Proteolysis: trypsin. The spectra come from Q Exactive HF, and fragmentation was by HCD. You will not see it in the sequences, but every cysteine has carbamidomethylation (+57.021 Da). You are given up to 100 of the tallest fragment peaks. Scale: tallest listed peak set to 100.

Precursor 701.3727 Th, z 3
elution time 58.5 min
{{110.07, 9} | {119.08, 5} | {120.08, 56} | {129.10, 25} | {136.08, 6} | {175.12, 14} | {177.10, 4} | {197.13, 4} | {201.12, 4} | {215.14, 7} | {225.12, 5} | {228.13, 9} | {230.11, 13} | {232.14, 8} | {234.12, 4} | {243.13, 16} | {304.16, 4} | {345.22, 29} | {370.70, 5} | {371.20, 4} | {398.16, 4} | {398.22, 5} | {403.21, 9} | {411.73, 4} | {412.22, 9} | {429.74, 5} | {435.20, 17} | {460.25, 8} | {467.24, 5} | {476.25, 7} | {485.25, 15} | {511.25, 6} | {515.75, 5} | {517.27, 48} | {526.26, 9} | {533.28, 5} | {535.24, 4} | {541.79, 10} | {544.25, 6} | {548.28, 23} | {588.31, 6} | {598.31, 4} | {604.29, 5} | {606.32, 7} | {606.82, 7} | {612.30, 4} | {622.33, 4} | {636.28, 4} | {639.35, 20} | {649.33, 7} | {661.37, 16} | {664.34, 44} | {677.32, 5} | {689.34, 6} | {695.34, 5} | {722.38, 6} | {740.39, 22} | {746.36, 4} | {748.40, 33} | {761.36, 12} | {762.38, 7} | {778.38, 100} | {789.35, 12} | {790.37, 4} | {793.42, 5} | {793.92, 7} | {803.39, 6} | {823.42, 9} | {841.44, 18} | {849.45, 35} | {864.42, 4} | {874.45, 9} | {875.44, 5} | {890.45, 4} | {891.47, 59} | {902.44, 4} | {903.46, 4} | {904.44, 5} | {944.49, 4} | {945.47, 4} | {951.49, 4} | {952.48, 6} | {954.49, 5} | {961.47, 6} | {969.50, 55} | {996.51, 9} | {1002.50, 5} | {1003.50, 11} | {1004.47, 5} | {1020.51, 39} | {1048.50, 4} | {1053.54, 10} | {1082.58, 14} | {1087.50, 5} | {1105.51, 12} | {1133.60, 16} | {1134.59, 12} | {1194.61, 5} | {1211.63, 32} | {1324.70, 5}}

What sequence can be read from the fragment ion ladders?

The precursor at m/z 701.3727 with charge 3+ has a neutral mass of 2101.096 Da.

We read the y series from the C-terminus, starting from water plus a proton (19.018):
y1 175.12: +156.10 = R
y2 232.14: +57.02 = G
y3 345.22: +113.08 = L/I
y4 460.25: +115.03 = D
y5 517.27: +57.02 = G
y6 664.34: +147.07 = F
y7 778.38: +114.04 = N
y8 891.47: +113.09 = L/I
y9 1020.51: +129.04 = E
y10 1133.60: +113.09 = L/I
Going from the last y ion to the whole peptide (MH+): 968.50 = an unresolved gap

b fragments, read from the N-terminus, starting with one proton (1.007):
b(n) 526.26: +525.25 = an unresolved gap
b(n) 639.35: +113.09 = L/I
b(n) 740.39: +101.04 = T
b(n) 841.44: +101.05 = T
b(n) 969.50: +128.06 = Q
b(n) 1082.58: +113.08 = L/I
b(n) 1211.63: +129.05 = E
b(n) 1324.70: +113.07 = L/I

Partial sequence: (525.25 Da)LTTQLELNFGDLGR. Leu and Ile weigh the same, so both are written L.

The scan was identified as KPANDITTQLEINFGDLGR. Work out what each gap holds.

The gap of 525.25 is KPAND, calculated 525.255.
The whole peptide comes to 2101.080 Da, against 2101.096 measured.

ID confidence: very likely
Fragment annotation:
mz,ion
120.08,imm. F
175.12,y1
197.13,internal IT-H2O
215.14,internal IT
225.12,internal LE-H2O
228.13,internal IN
230.11,internal TQ
232.14,y2
243.13,internal LE
345.22,y3
370.70,b7^2
371.20,internal QLE
398.16,internal PAND
412.22,b8-H2O^2
460.25,y4
476.25,b9-H2O^2
485.25,b9^2
511.25,internal PANDI
517.27,y5
526.26,b5
533.28,b10-NH3^2
541.79,b10^2
606.32,b11^2
606.82,b11^2 13C
622.33,b6-NH3
639.35,b6
664.34,y6
722.38,b7-H2O
740.39,b7
761.36,y7-NH3
778.38,y7
793.42,b14^2
793.92,b14^2 13C
841.44,b8
874.45,y8-NH3
891.47,y8
903.46,y16^2
951.49,b9-H2O
952.48,b9-NH3
969.50,b9
1002.50,y9-H2O
1003.50,y9-NH3
1020.51,y9
1082.58,b10
1133.60,y10
1194.61,b11-NH3
1211.63,b11
1324.70,b12